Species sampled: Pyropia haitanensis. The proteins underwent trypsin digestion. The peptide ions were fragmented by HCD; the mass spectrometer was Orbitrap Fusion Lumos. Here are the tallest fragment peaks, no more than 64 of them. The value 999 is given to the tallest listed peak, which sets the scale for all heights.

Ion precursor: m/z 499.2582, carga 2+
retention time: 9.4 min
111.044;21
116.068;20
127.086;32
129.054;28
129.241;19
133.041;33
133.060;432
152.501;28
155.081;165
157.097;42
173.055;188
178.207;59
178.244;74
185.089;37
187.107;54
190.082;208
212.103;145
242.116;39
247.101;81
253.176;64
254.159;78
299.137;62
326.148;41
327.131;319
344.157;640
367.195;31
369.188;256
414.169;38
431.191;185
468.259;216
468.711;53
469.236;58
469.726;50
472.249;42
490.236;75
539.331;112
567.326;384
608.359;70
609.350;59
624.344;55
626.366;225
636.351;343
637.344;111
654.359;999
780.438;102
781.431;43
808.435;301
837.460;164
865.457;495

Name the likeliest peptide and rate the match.
RPDVVSPGGN
Est. probability: 99%

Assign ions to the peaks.
y1 133.06, y2 190.08, y3 247.10, y4 344.16, y5 431.19, b2 254.16, b3 369.19, b4 468.26, b5 567.33, b6 654.36, b8 808.44, b9 865.46, y2-NH3 173.06, y4-H2O 326.15, y4-NH3 327.13, y5-NH3 414.17, b6-H2O 636.35, a5 539.33, a6 626.37, a8 780.44, a9 837.46, PG-CO internal 127.09, PG internal 155.08, VS internal 187.11, PGG internal 212.10, SPG internal 242.12, SPGG internal 299.14

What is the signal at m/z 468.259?
Assignment for m/z 468.259: b4, i.e. the first 4 residues (RPDV), charge 1+.

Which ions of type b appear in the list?
b2, b3, b4, b5, b6, b8 and b9.